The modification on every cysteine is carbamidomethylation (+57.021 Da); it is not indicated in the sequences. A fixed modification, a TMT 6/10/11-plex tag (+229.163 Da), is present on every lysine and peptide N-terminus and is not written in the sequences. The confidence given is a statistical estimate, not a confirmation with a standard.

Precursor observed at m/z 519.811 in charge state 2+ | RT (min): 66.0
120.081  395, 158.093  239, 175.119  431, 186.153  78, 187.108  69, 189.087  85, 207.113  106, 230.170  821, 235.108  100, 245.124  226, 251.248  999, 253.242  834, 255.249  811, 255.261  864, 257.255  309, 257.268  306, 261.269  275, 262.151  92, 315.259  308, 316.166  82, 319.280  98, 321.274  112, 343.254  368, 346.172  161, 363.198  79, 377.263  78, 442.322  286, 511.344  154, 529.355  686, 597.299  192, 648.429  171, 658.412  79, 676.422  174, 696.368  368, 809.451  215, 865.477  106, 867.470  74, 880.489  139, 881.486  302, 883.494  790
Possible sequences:
1. IVSFTSR	confident, 99%
Modified residues: only the fixed ones; Bonds covered: 6 of 6; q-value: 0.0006; Source protein: VWFD domain-containing protein (MGAL_10B042482, A0A8B6HNU7); Residues: 237-243; Protein's organism: Mytilus galloprovincialis
Peak assignments:
120.081  395 (imm(F)), 158.093  239 (y1-NH3), 175.119  431 (y1), 186.153  78 (unassigned), 187.108  69 (unassigned), 189.087  85 (unassigned), 207.113  106 (unassigned), 230.170  821 (whole tag), 235.108  100 (unassigned), 245.124  226 (y2-NH3), 251.248  999 (unassigned), 253.242  834 (unassigned), 255.249  811 (unassigned), 255.261  864 (unassigned), 257.255  309 (unassigned), 257.268  306 (unassigned), 261.269  275 (unassigned), 262.151  92 (y2), 315.259  308 (a1), 316.166  82 (unassigned), 319.280  98 (unassigned), 321.274  112 (unassigned), 343.254  368 (b1), 346.172  161 (y3-NH3), 363.198  79 (y3), 377.263  78 (unassigned), 442.322  286 (b2), 511.344  154 (b3-H2O), 529.355  686 (b3), 597.299  192 (y5), 648.429  171 (a4), 658.412  79 (b4-H2O), 676.422  174 (b4), 696.368  368 (y6), 809.451  215 (unassigned), 865.477  106 (unassigned), 867.470  74 (unassigned), 880.489  139 (unassigned), 881.486  302 (unassigned), 883.494  790 (unassigned)

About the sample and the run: Taxonomy: Mytilus galloprovincialis. Sample details: material: oocytes; multiplexed conditions: seawater control, DMSO 1.5 M, ethylene glycol 1.5 M, each cryoprotectant with flash freezing or monitored slow freezing; fraction: 8. Cleavage enzyme: trypsin. The measurements were made on LTQ Orbitrap Elite.